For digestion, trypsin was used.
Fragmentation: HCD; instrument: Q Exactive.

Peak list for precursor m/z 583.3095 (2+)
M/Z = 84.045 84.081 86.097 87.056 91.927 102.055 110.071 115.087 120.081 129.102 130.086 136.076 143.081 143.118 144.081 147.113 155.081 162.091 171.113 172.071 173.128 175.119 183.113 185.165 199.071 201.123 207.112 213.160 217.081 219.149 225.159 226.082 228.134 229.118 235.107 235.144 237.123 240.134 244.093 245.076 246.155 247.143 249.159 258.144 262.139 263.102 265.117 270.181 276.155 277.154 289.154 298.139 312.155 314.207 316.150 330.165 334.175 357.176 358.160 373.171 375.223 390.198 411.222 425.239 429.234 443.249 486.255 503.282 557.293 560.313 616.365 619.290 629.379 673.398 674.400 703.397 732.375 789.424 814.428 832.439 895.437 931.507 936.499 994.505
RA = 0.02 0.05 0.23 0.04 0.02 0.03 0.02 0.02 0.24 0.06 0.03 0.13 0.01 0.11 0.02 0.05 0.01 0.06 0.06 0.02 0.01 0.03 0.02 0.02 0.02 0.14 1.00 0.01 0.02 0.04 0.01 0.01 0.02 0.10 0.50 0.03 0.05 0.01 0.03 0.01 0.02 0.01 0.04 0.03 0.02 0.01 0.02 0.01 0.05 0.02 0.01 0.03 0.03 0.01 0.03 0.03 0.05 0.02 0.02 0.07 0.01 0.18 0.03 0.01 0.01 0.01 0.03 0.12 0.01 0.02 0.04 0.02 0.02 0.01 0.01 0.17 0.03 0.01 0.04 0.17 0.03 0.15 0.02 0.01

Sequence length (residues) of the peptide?
Its length is 10 residues.

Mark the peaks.
84.045 is immonium E-H2O, 84.081 is immonium K-NH3, 86.097 is immonium L/I, 87.056 is immonium N, 102.055 is immonium E, 120.081 is immonium F, 129.102 is y1-H2O, 130.086 is y1-NH3, 147.113 is y1, 173.128 is int. SI-CO, 183.113 is int. SI-H2O, 199.071 is int. ES-H2O, 201.123 is int. SI, 207.112 is a2, 217.081 is int. ES, 219.149 is int. FV-CO, 226.082 is int. NE-H2O, 228.134 is int. IN, 229.118 is int. VE, 235.107 is b2, 244.093 is int. NE, 247.143 is int. FV, 258.144 is y2-H2O, 276.155 is y2, 298.139 is int. VES-H2O, 312.155 is int. ESI-H2O, 314.207 is int. SII, 316.150 is int. VES, 330.165 is int. ESI, 334.175 is b3, 357.176 is int. INE, 373.171 is y3-NH3, 390.198 is y3, 429.234 is int. VESI, 443.249 is int. ESII, 486.255 is y4-NH3, 503.282 is y4, 616.365 is y5, 703.397 is y6, 814.428 is y7-H2O, 832.439 is y7, 931.507 is y8

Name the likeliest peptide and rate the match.
* SFVESIINEK [firm]

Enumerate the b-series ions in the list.
b2 and b3.